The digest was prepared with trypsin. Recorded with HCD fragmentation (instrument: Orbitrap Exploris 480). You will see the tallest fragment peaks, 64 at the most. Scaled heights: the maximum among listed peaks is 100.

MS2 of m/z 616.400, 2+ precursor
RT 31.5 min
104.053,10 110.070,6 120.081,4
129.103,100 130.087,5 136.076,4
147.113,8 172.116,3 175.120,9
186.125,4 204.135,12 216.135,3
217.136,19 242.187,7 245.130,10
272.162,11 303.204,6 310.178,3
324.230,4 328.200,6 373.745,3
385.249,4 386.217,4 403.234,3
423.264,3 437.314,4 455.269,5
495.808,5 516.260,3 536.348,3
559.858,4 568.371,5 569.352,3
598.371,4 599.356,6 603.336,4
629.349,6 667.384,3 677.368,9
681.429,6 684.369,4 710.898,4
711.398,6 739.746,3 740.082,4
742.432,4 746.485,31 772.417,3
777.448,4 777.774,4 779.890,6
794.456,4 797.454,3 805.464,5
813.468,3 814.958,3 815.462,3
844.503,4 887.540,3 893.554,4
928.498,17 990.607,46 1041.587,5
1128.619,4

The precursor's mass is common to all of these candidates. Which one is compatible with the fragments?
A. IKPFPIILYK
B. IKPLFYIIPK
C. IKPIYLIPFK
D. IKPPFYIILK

A, IKPFPIILYK. For the b and y ions, the match counts are 11 for A, 6 for B, 6 for C and 6 for D.

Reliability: 0.99
Assigned peaks: 120.08 = F immonium, 129.10 = y1-H2O, 130.09 = y1-NH3, 136.08 = Y immonium, 147.11 = y1, 242.19 = b2, 310.18 = y2, 324.23 = int. PII, 373.75 = y6 2+, 423.26 = y3, 437.31 = int. PIIL, 455.27 = int. PFPI, 495.81 = y8 2+, 536.35 = y4, 559.86 = y9 2+, 746.49 = y6, 893.55 = y7, 990.61 = y8
Probable second peptide in the scan: MIDRILADLSKTEGIKGSMVVGK (4+, m/z 616.10): 204.14 = y2, 303.20 = y3, 516.26 = b4, 629.35 = b5, 677.37 = y7, 742.43 = b6, 805.46 = y8, 813.47 = b7, 928.50 = b8, 1041.59 = b9, 1128.62 = b10